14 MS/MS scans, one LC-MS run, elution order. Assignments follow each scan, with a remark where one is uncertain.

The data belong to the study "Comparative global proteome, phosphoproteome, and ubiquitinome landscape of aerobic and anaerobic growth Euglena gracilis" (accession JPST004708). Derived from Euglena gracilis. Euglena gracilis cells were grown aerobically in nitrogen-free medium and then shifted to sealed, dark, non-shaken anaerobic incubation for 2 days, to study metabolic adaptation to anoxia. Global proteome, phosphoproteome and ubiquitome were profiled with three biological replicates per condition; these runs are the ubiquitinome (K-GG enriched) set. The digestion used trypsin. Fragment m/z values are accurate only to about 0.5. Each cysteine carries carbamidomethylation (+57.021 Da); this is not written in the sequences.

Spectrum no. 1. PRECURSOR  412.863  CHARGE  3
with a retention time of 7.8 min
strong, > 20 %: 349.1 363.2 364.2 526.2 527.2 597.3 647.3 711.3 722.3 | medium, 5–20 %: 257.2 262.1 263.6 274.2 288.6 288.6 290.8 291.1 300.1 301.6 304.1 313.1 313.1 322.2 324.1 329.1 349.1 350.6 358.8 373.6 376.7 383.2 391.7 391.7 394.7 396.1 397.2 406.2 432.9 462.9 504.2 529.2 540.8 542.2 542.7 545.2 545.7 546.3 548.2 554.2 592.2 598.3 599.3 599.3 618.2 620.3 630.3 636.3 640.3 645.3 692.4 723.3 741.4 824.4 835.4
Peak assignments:
y2: 262.1
y3: 363.2
y5: 597.3
y7: 824.4
y10++: 545.2
b6: 640.3
b5++ or y4++: 263.6
y4 or b5: 526.2
y6 or b7: 711.3
y3 13C: 364.2
y5 13C: 598.3
Candidate: M[Oxidation]GAHLNAYTSR (prob. 99%)
Theoretical neutral mass: 1235.5717 Da | Share of listed intensity explained: 41% | Neutral mass: 1235.567 Da

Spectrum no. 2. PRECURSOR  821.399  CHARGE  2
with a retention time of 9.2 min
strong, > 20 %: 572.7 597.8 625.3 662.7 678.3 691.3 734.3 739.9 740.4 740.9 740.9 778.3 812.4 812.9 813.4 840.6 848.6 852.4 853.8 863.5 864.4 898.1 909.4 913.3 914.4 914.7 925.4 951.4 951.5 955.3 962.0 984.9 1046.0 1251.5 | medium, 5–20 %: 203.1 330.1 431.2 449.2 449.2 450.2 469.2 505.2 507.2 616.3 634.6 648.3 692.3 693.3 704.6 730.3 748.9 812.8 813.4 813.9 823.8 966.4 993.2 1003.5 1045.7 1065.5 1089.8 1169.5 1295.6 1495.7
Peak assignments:
y6: 678.3
y8: 864.4
y9: 951.5
y13++: 740.4
b4: 449.2
b5: 691.3
b6: 778.3
b11: 1295.6
b13: 1495.7
b3-H2O: 330.1
b4-H2O: 431.2
a9: 1065.5
b10++ or y10++: 597.8
b11++ or y11++: 648.3
precursor-H2O++: 812.4
b5 13C: 692.3
Candidate: YPSTK[GG]SGEETTSLK (prob. 70%) or YPSTKSGEETTSLK[GG] (prob. 30%)
Same sequence; the site is what is uncertain.
Neutral mass: 1640.783 Da

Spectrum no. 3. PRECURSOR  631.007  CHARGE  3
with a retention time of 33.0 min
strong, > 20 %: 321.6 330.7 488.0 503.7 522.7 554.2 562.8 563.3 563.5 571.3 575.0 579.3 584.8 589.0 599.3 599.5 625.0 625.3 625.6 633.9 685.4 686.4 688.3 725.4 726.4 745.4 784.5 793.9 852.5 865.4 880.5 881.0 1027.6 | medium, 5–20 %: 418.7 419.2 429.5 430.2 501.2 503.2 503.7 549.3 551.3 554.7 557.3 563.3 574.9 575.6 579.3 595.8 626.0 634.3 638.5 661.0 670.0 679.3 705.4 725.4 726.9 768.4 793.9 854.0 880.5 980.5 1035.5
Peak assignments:
y6: 685.4
y7: 784.5
y9: 1027.6
y10++: 562.8
y15++: 852.5
y16++: 881.0
b5: 557.3
b10++: 554.2
precursor-H2O+++: 625.3
Candidate: MGPDRPIPDQVTIINPK (prob. 99%)
Theoretical neutral mass: 1890.0033 Da | Share of listed intensity explained: 22% | Neutral mass: 1889.999 Da

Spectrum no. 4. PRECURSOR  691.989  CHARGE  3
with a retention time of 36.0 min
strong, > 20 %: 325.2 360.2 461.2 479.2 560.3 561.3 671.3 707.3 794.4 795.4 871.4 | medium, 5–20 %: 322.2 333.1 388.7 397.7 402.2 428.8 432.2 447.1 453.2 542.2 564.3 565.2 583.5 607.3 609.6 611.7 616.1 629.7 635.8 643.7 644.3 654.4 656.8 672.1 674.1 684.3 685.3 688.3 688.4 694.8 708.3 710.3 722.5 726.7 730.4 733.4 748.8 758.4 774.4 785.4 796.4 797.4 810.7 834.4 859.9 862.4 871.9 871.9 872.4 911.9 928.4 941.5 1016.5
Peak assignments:
y3: 360.2
y4: 461.2
y5: 560.3
y6: 707.3
y7: 794.4
y15++: 871.4
y16++: 928.4
b3: 333.1
b6: 671.3
b7: 758.4
b9: 1016.5
b12++: 684.3
a4: 402.2
a7: 730.4
y5 13C: 561.3
b6 13C: 672.1
y6 13C: 708.3
y7 13C: 795.4
Candidate: AFNPLQSEETYSM[Oxidation]VTANR (prob. 99%)
Theoretical neutral mass: 2072.9473 Da | Share of listed intensity explained: 52% | Neutral mass: 2072.945 Da

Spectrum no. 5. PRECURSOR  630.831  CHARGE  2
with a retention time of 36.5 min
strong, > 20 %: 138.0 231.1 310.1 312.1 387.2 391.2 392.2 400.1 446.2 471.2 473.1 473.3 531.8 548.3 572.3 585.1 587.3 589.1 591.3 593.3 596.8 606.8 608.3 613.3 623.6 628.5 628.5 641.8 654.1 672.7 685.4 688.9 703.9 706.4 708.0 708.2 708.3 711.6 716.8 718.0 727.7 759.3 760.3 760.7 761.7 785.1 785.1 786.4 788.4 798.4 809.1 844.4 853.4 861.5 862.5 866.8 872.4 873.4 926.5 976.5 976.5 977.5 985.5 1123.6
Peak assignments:
y7: 861.5
y8: 976.5
y9: 1123.6
b3: 400.1
b6: 759.3
b7: 872.4
b8: 985.5
b6 13C: 760.3
Candidate: HFDPVYLIEK (prob. 90%)
Theoretical neutral mass: 1259.6550 Da | Share of listed intensity explained: 13% | Neutral mass: 1259.647 Da

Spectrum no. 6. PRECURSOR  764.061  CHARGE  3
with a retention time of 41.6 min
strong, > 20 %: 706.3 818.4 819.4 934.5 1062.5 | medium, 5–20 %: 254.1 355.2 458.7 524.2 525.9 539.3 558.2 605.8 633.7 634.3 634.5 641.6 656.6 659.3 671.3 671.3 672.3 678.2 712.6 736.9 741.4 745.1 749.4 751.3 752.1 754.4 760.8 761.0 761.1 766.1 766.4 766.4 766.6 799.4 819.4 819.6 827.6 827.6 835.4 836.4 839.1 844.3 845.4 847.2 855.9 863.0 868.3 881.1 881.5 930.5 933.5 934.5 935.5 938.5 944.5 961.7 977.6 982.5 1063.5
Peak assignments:
y5: 706.3
y6: 835.4
y7: 934.5
y8: 1062.5
y12++: 736.9
y14++: 839.1
b6: 671.3
b7: 818.4
b10++: 558.2
b11-H2O++: 605.8
b7 13C: 819.4
y6 13C: 836.4
y7 13C: 935.5
y8 13C: 1063.5
Candidate: HSEFIGFPISLQVEK[GG]TSEK (prob. 90%) or HSEFIGFPISLQVEKTSEK[GG] (prob. 10%)
Same sequence; the site is what is uncertain.
Theoretical neutral mass: 2289.1641 Da | Share of listed intensity explained: 41% | Neutral mass: 2289.161 Da

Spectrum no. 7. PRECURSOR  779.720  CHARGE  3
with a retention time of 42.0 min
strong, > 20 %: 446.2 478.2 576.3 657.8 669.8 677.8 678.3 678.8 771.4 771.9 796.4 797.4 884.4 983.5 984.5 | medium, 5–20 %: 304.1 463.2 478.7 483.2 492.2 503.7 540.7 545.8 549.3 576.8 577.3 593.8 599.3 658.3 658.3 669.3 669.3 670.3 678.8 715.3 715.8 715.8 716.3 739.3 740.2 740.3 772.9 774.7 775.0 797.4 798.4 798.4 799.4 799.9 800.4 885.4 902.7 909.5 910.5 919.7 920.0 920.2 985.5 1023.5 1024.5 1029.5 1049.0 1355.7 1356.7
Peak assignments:
y4: 463.2
y5: 576.3
y6: 739.3
y7: 796.4
y8: 909.5
y9: 1023.5
y10++: 593.8
y12++: 678.3
y19++: 1049.0
b6: 549.3
b9: 884.4
b10: 983.5
b10++: 492.2
b11++: 540.7
b12++: 576.8
b13++: 657.8
b14++: 715.3
b15++: 771.4
b16++: 799.9
y4-NH3: 446.2
y12-NH3++ or y12-H2O++: 669.3
y7 13C: 797.4
b9 13C: 885.4
b10 13C: 984.5
y9 13C: 1024.5
Candidate: GSPLGHTSFVPAYNLGYIDSNK (prob. 99%)
Theoretical neutral mass: 2336.1437 Da | Share of listed intensity explained: 60% | Neutral mass: 2336.138 Da

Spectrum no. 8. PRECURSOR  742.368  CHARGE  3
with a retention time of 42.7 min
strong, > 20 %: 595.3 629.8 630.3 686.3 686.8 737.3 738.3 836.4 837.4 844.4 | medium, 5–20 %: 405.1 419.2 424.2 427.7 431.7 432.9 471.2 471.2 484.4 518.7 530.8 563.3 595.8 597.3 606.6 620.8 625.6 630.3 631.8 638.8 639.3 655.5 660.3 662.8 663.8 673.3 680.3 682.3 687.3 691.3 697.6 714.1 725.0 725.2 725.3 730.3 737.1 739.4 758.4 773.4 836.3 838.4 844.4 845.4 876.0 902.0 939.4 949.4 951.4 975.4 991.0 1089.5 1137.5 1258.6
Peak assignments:
y5: 680.3
y6: 737.3
y7: 836.4
y7++: 419.2
y8: 949.4
y9++: 518.7
y10: 1137.5
y12++: 691.3
b7: 844.4
b8++: 471.2
b10++: 595.3
b11++: 638.8
b14++: 773.4
b16++: 902.0
y3-H2O: 405.1
b11-H2O: 1258.6
b11-H2O++: 629.8
b12-H2O++: 686.3
y6 13C: 738.3
y7 13C: 837.4
b7 13C: 845.4
Candidate: TNERPVFPFTSIVGQEEM[Oxidation]K (prob. 99%)
Theoretical neutral mass: 2224.0834 Da | Share of listed intensity explained: 62% | Neutral mass: 2224.082 Da

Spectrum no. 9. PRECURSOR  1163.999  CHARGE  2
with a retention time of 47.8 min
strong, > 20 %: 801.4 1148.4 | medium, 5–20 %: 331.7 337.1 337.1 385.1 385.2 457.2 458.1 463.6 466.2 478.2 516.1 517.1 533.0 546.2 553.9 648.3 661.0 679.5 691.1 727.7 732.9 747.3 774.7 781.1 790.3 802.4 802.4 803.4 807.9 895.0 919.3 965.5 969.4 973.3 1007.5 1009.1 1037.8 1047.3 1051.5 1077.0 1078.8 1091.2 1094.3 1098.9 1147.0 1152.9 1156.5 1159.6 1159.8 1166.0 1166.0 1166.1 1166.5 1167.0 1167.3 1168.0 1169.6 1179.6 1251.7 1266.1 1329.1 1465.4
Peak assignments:
y3: 385.2
y7: 801.4
y9: 1051.5
y10: 1179.6
b4: 478.2
b11: 1148.4
b7-NH3: 747.3
b9-NH3: 919.3
y7 13C: 802.4
Candidate: GFSWNGDDGPDQSYPGFDPLR (prob. 90%)
Theoretical neutral mass: 2325.9927 Da | Share of listed intensity explained: 26% | Neutral mass: 2325.983 Da

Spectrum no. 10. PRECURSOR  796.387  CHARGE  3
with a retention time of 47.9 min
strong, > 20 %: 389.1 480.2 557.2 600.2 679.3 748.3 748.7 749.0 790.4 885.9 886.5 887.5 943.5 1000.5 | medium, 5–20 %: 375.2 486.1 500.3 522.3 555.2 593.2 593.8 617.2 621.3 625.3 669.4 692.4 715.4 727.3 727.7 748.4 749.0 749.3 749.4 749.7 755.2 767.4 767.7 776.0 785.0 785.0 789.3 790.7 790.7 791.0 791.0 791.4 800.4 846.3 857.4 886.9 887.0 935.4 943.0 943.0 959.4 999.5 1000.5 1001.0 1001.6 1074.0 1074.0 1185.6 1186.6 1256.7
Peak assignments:
y3: 375.2
y4: 522.3
y5: 621.3
y6: 692.4
y8: 886.5
y9: 999.5
y9++: 500.3
y10: 1185.6
y11: 1256.7
y12++: 679.3
y13++: 715.4
y15++: 800.4
y16++: 857.4
y17++: 885.9
y18++: 943.5
y19++: 1000.5
y20++: 1074.0
y21+++: 748.7
b4: 389.1
b6: 617.2
b8: 789.3
b9: 846.3
b10: 959.4
b5-NH3: 486.1
b6-NH3: 600.2
precursor-H2O+++: 790.4
Candidate: SGPM[Oxidation]NNGDGIATAWLGHAVFIDK (prob. 99%)
Theoretical neutral mass: 2386.1376 Da | Share of listed intensity explained: 48% | Neutral mass: 2386.139 Da

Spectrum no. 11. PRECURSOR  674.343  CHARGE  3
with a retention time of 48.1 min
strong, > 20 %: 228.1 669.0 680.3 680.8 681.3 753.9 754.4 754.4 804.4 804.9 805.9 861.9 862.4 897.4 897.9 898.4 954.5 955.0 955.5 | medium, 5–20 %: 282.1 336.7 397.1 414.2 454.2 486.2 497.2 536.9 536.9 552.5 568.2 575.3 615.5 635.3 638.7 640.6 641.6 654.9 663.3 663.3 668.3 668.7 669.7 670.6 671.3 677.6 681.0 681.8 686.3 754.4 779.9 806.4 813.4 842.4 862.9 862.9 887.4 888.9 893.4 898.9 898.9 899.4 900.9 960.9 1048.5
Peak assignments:
y5: 635.3
y8: 1048.5
y11++: 680.3
y12++: 754.4
y13++: 804.4
y13+++: 536.9
y14++: 861.9
y15++: 897.9
y16++: 954.5
b2: 228.1
b4: 414.2
b3-NH3: 282.1
b4-NH3: 397.1
b5-H2O or y12-H2O+++: 497.2
y9++ or y14+++: 575.3
precursor-H2O+++: 668.7
Candidate: LNADTFPLTYHLISMER (prob. 99%)
Theoretical neutral mass: 2020.0088 Da | Share of listed intensity explained: 37% | Neutral mass: 2020.007 Da

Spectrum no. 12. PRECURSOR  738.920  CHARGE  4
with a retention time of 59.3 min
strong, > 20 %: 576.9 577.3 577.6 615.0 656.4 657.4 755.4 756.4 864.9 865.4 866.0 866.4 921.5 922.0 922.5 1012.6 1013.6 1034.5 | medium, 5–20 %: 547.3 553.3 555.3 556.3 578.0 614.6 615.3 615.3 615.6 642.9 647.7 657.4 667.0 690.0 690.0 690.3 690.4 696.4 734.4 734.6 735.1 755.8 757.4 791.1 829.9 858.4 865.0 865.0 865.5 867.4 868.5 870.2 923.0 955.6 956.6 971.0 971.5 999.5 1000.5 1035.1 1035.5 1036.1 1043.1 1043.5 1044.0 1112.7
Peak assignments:
y6: 656.4
y7: 755.4
y8: 868.5
y9: 955.6
y10: 1012.6
y11++: 556.3
b15++: 865.4
b15+++: 577.3
b16++: 921.5
b16+++: 615.0
b17++: 971.0
b18++: 999.5
b18+++: 667.0
b19++: 1043.1
precursor-H2O++++: 734.6
y6 13C: 657.4
y9 13C: 956.6
y10 13C: 1013.6
Candidate: MRVSEVFHARLSMLAIVGSIVPELLGK (prob. 90%)
Theoretical neutral mass: 2951.6453 Da | Share of listed intensity explained: 46% | Neutral mass: 2951.651 Da

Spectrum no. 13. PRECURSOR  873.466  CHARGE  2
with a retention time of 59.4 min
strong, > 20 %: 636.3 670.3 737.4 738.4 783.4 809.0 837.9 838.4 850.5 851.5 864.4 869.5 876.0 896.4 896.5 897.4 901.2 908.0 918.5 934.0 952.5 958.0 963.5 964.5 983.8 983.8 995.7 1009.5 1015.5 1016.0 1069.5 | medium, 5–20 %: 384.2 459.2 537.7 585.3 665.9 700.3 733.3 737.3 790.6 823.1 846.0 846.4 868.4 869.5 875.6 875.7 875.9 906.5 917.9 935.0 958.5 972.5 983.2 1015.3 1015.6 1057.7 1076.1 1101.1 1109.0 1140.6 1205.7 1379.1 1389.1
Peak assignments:
y6: 636.3
y7: 737.4
y8: 850.5
y9: 963.5
y11: 1205.7
y15++: 838.4
b6: 670.3
b7: 783.4
b8: 896.4
b9: 1009.5
a8: 868.4
precursor-H2O++: 864.4
y7 13C: 738.4
Candidate: APEGWELLLTYIGGAR (prob. 90%)
Theoretical neutral mass: 1744.9148 Da | Share of listed intensity explained: 35% | Neutral mass: 1744.917 Da

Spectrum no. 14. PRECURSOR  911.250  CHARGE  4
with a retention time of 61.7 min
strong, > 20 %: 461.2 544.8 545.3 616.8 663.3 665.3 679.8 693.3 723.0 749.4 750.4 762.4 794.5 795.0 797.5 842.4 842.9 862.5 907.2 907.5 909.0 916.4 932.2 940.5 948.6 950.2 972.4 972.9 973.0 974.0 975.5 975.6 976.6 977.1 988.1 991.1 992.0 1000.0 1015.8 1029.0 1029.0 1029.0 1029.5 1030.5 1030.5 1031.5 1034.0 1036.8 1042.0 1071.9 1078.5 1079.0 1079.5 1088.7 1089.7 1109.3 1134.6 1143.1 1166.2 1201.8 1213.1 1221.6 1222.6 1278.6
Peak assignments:
y17++: 842.4
y20++: 1029.0
y21++: 1078.5
y24++: 1221.6
b7: 749.4
b8: 862.5
b9: 975.6
b10: 1088.7
b10++: 544.8
b11: 1201.8
b15++: 794.5
b34+++: 1166.2
b9 13C: 976.6
Candidate: LVHAQSILLILGTQVLLM[Oxidation]GAAEAYRTGNGLGNFGK (prob. 90%)
Theoretical neutral mass: 3640.9763 Da | Share of listed intensity explained: 22% | Neutral mass: 3640.971 Da